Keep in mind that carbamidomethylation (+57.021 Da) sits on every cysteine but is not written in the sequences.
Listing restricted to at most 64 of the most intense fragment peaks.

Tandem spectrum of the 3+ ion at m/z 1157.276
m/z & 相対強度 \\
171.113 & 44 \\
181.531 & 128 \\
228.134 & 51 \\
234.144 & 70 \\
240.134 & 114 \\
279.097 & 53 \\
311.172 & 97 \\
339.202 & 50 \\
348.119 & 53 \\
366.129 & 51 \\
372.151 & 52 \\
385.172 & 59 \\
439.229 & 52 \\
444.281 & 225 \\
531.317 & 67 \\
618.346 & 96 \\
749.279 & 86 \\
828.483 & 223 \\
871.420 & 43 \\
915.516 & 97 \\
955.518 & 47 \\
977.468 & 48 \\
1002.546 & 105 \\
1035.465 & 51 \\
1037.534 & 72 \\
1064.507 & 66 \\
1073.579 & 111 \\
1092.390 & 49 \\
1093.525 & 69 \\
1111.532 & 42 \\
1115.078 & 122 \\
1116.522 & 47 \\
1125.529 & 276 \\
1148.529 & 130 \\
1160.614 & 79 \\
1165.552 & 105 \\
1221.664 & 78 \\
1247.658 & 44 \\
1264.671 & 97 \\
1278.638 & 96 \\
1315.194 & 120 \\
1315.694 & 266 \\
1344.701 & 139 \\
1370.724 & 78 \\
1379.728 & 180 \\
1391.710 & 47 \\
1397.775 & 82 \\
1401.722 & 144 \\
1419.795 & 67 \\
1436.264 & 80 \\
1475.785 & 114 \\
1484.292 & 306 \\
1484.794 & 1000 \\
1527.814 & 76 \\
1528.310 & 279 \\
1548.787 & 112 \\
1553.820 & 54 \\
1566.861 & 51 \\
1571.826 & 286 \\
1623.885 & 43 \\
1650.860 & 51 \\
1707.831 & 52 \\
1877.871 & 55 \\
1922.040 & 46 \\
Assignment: GISASSPLQTSLVRPAGLADFGPSSASSPLSSPLSK
Confidence: high
Lower-ranked matches: none
Modified residues: none | Chemical formula: C151H249N41O52 | Protein: Chromatin-remodeling ATPase INO80 (INO80, Q9ULG1) | Taxon: Homo sapiens | Precursor neutral mass: 3468.806 Da
Peak labels:
  1484.794 y30^2+ 13C
  1484.292 y30^2+
  1315.694 y27^2+ 13C
  444.281 y4
  828.483 y8
  1401.722 y15
  1344.701 y14
  1115.078 y23^2+
  1315.194 y27^2+
  240.134 b3-18
  1475.785 y30-17^2+
  1548.787 y16
  1073.579 y11
  1002.546 y10
  1264.671 y26^2+
  311.172 b4-18
  915.516 y9
  618.346 y6
  1397.775 b14
  1160.614 y12
  1527.814 y31^2+
  234.144 y2
  531.317 y5
  339.202 PLQ internal
  1922.040 b20
  1247.658 y13
  171.113 b2

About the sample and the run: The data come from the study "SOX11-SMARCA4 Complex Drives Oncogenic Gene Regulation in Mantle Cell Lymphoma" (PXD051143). The sample under study is from Homo sapiens. Sample conditions: strain: JVM2; material: nuclear protein extract; genotype: BioID2-SOX11 fusion; treatment: doxycycline 0.1 ug/mL and biotin 50 uM; time: 24 h; extract: streptavidin pull-down of biotinylated proteins. Digested with trypsin. The instrument in this experiment was Orbitrap Fusion Lumos; ions were fragmented by HCD.